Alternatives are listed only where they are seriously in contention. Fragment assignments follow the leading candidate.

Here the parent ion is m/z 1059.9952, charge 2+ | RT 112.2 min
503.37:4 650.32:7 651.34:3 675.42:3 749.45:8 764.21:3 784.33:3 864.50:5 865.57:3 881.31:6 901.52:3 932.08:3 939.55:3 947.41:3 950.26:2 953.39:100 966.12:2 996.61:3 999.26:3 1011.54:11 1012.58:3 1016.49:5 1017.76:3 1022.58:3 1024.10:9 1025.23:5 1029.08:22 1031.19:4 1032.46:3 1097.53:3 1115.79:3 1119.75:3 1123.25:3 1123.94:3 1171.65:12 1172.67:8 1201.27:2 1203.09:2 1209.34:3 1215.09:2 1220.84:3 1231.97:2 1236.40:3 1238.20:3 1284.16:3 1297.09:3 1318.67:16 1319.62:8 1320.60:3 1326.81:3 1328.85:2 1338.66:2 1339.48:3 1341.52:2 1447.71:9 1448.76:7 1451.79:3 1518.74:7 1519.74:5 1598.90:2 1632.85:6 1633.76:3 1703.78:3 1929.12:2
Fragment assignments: {"503.37": "y4", "650.32": "y5", "749.45": "y6", "864.50": "y7", "1011.54": "y8", "1171.65": "y9", "1318.67": "y10", "1447.71": "y11", "1518.74": "y12", "1632.85": "y13", "1703.78": "y14", "784.33": "b9-17", "1451.79": "b14-18", "651.34": "y5 isotope", "865.57": "y7 isotope", "1012.58": "y8 isotope", "1172.67": "y9 isotope", "1319.62": "y10 isotope", "1448.76": "y11 isotope", "1519.74": "y12 isotope", "1633.76": "y13 isotope"}
Interpretation: GSISAANAEFC[+57.0215]FDVFNELK (prob. 99%)
Modifications: carbamidomethylation on C11
Theoretical neutral mass: 2117.9728 Da
Explained intensity: 35%
Species: Gallus gallus
Neutral mass: 2117.976 Da
Peptide ends: one end was not made by the enzyme
Order not fixed by the main ion series: G1-A5, N16-K19

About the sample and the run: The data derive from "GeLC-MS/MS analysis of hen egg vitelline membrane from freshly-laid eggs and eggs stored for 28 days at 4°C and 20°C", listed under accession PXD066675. The sample under study is from Gallus gallus. Recorded for this sample: strain: Lohmann Tradition laying hens; material: egg vitelline membrane; time: 28 days storage; treatment: storage at 20 °C. Enzymatic digestion was performed using trypsin. For these measurements the instrument was LTQ Orbitrap Velos. The fragment scans are low resolution (about ±0.5 m/z).